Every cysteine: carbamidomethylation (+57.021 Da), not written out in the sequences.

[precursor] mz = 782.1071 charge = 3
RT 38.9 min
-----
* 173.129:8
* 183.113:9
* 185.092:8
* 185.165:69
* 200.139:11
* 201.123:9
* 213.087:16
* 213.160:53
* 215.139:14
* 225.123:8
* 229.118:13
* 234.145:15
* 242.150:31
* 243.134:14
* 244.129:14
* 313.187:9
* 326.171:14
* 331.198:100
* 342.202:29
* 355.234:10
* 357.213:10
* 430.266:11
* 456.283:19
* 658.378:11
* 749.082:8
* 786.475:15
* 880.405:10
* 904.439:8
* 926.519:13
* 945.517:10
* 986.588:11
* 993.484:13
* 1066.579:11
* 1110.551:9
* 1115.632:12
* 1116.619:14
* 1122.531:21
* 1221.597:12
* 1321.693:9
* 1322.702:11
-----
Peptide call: VLEIDKEVW[Trp->Kynurenin]IESIKEVVPSK - 0.85; or something else - 0.15
PTMs: oxidation to kynurenine on W9 | Mass error: +2.4 ppm | Share of listed intensity explained: 73% | Bonds covered: 12 of 19 | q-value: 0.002 | Source protein: Indolepyruvate ferredoxin oxidoreductase subunit beta (Cthe_0614, A3DD20) | Protein positions: 156-175 | Protein's organism: Acetivibrio thermocellus | Residues the ladder does not order: D5-V8, W9-I10, S12-I13, E15-V16, S19-K20
Ion assignments:
-----
* 173.129:8 <int(SI-CO)>
* 183.113:9 <int(SI-H2O)>
* 185.092:8 <int(PS)>
* 185.165:69 <a2>
* 200.139:11 <?>
* 201.123:9 <int(SI)>
* 213.087:16 <?>
* 213.160:53 <b2>
* 215.139:14 <int(LE-CO)>
* 225.123:8 <int(LE-H2O)>
* 229.118:13 <int(ID)>
* 234.145:15 <y2>
* 242.150:31 <?>
* 243.134:14 <int(LE)>
* 244.129:14 <int(DK)>
* 313.187:9 <y3-H2O>
* 326.171:14 <?>
* 331.198:100 <y3>
* 342.202:29 <b3>
* 355.234:10 <?>
* 357.213:10 <int(IDK)>
* 430.266:11 <y4>
* 456.283:19 <int(KEVV)>
* 658.378:11 <y6>
* 749.082:8 <y19 3+>
* 786.475:15 <y7>
* 880.405:10 <?>
* 904.439:8 <?>
* 926.519:13 <b8>
* 945.517:10 <y16 2+>
* 986.588:11 <y9>
* 993.484:13 <?>
* 1066.579:11 <y18 2+>
* 1110.551:9 <?>
* 1115.632:12 <y10>
* 1116.619:14 <?>
* 1122.531:21 <?>
* 1221.597:12 <?>
* 1321.693:9 <?>
* 1322.702:11 <?>
-----

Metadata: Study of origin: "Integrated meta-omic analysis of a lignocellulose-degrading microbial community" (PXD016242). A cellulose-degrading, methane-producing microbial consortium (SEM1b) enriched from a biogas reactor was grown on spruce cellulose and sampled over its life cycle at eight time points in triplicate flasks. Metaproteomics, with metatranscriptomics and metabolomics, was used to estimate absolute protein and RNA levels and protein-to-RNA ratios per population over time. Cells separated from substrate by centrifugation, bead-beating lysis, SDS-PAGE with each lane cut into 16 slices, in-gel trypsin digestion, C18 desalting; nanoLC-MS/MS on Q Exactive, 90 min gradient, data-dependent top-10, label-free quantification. Experimental condition: organism: SEM1b microbial consortium (Ruminiclostridium thermocellum, Coprothermobacter proteolyticus, Methanothermobacter thermautotrophicus and others); material: cells from culture; medium: spruce cellulose medium; time: 13 h. Digestion: trypsin. How were the spectra acquired? On Q Exactive, using HCD.